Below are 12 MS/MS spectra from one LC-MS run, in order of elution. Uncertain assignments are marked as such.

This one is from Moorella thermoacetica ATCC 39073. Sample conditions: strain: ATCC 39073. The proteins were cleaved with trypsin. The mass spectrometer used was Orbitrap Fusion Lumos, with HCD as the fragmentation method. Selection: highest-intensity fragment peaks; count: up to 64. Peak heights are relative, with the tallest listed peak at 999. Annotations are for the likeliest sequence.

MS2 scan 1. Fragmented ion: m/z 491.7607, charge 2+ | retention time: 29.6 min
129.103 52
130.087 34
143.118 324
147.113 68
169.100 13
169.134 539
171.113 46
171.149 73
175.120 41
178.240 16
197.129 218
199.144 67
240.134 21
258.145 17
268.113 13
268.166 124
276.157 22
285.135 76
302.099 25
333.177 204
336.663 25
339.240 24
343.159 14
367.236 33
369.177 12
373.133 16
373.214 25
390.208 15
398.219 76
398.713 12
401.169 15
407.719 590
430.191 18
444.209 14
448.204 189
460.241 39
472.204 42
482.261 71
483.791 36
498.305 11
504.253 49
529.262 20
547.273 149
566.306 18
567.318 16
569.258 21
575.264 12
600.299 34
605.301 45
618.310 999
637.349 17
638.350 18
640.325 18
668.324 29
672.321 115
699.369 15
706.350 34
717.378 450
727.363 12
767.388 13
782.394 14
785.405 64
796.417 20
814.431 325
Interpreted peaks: none made
Potential peptides: none found
Some peaks fit a peptide that may have been co-isolated: FHLPAAETTNNTR, charge 3, m/z 491.25; its peaks: y1 175.120, b2 285.135, y3 390.208, b3 398.219, y4 504.253, b5 566.306, y5 605.301, b6 637.349, y6 706.350

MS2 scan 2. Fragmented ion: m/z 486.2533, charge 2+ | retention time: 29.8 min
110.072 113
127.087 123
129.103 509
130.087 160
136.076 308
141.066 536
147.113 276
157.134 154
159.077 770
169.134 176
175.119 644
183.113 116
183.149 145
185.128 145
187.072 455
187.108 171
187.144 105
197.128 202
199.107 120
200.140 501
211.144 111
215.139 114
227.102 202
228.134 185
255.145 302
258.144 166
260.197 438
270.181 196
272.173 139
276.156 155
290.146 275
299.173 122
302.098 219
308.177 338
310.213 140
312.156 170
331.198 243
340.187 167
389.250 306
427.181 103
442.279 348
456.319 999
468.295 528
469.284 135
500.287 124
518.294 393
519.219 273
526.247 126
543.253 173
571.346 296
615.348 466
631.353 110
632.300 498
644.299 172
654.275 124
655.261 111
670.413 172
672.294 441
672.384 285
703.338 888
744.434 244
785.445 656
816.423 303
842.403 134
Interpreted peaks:
mz,ion
456.319,y4
159.077,a2
785.445,y7
129.103,y1-18
187.072,b2
260.197,y2
571.346,y5
147.113,y1
302.098,b3
670.413,y6
312.156,int. VDP
130.087,y1-17
310.213,int. PVL
427.181,int. DVDP
Potential peptides:
  GEDVDPVLK, probability 85%
Apparently also in the isolation window: QREEELGPETLR, charge 3, m/z 486.25; its peaks: y1 175.119, y3 389.250, y4 518.294, b4 543.253, y5 615.348, b5 672.294, b7 842.403

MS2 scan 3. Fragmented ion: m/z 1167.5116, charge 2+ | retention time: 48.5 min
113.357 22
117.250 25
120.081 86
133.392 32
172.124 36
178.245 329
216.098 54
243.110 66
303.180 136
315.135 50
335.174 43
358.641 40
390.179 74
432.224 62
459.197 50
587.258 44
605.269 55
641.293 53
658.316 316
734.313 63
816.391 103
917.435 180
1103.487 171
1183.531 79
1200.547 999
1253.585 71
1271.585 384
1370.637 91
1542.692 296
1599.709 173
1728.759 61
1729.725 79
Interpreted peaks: none made
Potential peptides: unknown

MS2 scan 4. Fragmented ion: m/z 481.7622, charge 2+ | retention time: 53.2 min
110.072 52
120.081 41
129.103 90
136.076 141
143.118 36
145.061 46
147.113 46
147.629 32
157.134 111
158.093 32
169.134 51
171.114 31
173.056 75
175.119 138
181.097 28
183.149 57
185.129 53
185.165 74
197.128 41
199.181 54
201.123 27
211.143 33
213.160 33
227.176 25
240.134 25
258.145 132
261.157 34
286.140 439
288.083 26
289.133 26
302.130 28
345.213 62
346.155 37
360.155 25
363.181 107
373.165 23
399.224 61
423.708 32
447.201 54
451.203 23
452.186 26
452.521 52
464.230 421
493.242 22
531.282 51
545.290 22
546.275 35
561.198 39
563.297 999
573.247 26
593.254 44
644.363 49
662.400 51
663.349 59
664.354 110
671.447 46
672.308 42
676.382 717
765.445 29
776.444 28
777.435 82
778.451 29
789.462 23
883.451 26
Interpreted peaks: none made
Potential peptides: no peptide assigned

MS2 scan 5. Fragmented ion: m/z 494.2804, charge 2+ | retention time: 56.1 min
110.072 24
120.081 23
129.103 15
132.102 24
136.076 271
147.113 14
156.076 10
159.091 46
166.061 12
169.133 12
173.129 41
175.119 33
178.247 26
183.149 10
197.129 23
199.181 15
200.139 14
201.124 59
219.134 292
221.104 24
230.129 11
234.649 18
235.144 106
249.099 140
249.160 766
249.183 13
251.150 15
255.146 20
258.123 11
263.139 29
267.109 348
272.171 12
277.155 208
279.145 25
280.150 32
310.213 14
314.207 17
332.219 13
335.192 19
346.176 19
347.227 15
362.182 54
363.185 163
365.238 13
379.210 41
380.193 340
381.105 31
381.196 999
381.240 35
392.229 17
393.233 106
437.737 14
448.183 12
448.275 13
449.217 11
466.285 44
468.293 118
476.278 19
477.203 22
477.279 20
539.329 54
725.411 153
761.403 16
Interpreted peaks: none made
Potential peptides: unknown

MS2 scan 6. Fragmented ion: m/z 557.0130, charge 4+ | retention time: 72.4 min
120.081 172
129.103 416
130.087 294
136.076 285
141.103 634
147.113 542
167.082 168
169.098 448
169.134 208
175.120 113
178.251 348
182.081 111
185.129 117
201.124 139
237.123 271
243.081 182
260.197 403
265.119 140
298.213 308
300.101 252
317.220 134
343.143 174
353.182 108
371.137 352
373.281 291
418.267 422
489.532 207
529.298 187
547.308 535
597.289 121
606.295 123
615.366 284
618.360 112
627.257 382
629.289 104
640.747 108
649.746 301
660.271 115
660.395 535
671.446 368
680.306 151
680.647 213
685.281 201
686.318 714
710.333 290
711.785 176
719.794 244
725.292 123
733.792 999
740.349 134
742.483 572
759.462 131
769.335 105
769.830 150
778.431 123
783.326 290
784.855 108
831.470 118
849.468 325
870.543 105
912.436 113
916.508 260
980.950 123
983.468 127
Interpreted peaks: none made
Potential peptides: none found

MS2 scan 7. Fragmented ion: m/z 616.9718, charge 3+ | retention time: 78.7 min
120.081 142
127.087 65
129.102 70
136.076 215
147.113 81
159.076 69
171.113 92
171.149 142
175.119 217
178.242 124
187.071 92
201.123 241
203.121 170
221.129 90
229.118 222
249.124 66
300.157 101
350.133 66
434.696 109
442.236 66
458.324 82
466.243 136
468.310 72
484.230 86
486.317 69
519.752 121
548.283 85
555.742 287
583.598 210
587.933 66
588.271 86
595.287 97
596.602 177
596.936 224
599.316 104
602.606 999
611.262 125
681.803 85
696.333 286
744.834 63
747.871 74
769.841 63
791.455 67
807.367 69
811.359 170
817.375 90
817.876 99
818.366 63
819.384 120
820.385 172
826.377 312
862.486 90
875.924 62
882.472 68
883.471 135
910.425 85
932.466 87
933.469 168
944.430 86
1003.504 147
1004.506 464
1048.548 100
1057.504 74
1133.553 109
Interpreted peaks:
mz,ion
175.119,y1
136.076,imm Y
203.121,a2
120.081,imm F
944.430,y8
548.283,y4
1057.504,y9
807.367,y7
Potential peptides:
  MVDAYLVLHSGDFPER, probability 85%

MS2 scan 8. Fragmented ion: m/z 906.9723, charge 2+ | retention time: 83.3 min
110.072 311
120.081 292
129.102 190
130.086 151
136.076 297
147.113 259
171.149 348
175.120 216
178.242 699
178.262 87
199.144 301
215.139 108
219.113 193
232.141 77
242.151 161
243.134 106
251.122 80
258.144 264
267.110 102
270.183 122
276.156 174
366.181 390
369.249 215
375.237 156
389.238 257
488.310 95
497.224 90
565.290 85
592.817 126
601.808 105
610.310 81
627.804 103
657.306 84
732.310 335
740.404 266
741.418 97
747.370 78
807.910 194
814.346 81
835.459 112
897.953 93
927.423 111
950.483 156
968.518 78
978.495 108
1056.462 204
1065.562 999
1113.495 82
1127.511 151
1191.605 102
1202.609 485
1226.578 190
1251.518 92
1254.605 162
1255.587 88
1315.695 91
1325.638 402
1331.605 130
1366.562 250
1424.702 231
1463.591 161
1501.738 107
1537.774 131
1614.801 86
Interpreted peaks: none made
Potential peptides: no reliable match

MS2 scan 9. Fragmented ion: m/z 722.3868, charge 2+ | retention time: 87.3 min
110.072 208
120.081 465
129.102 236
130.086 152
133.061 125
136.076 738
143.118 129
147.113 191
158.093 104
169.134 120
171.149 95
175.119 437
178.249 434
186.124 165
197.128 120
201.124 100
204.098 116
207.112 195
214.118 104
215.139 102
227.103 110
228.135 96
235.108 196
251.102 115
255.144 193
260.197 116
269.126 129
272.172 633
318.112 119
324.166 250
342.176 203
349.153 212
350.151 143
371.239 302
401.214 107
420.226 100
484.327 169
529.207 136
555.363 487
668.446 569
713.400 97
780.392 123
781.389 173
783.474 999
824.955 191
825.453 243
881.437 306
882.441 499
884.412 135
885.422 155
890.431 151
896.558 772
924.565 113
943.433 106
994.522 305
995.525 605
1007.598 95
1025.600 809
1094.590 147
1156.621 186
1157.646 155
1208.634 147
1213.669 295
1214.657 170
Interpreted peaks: none made
Potential peptides: no confident match
Some peaks fit a peptide that may have been co-isolated: AGTGMEIDIALVPR, charge 2, m/z 721.89; its peaks: y1 175.119, y2 272.172, y3 371.239, y4 484.327, y5 555.363, y6 668.446, y7 783.474, y8 896.558, y9 1025.600, y11 1213.669

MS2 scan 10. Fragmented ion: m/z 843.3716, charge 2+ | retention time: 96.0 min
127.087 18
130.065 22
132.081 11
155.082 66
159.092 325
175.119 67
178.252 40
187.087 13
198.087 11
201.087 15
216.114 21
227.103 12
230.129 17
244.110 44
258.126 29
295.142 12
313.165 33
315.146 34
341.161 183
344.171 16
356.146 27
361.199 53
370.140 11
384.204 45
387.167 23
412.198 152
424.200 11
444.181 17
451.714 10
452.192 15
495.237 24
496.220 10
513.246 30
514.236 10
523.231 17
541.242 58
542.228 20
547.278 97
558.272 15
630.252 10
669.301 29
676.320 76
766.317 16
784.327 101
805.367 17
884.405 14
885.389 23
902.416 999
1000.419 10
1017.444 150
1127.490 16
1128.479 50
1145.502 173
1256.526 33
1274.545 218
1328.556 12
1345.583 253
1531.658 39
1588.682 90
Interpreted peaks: none made
Potential peptides: not identified

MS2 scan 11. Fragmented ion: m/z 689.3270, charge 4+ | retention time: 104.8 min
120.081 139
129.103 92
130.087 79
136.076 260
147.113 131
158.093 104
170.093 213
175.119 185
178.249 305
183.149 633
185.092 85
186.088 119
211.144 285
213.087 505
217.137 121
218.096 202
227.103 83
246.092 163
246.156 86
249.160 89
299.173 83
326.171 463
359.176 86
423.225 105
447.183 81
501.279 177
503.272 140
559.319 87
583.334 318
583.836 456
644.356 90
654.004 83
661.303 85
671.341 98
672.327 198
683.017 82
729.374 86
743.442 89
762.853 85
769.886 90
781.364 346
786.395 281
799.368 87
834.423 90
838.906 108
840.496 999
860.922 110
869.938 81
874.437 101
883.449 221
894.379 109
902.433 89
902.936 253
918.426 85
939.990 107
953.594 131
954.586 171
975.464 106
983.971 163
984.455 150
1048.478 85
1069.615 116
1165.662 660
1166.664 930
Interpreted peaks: none made
Potential peptides: unknown

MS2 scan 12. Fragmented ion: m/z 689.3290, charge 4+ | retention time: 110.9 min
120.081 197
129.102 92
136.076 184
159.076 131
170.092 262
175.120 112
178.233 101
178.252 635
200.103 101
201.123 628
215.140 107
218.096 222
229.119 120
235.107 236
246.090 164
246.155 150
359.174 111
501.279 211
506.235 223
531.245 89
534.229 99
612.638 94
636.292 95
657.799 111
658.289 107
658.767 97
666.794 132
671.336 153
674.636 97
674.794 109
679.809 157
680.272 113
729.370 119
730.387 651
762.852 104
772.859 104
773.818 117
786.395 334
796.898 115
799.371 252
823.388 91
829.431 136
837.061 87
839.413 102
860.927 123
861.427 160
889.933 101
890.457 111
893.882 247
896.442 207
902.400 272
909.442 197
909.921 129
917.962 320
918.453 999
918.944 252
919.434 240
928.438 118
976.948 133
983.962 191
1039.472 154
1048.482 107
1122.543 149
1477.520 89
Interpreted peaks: none made
Potential peptides: no reliable match